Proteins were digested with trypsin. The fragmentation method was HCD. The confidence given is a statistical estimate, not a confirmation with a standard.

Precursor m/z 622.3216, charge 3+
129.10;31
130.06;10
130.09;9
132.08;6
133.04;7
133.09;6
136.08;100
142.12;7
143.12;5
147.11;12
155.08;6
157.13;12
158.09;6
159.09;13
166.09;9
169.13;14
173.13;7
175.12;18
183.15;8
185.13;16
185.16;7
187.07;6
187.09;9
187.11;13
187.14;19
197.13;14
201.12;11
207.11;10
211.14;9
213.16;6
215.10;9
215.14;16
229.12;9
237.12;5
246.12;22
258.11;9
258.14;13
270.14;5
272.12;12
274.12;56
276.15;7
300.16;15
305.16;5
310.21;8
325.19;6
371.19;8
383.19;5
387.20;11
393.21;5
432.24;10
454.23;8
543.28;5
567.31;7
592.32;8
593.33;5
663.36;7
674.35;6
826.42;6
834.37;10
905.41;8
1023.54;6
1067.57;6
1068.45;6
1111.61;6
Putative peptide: no peptide assigned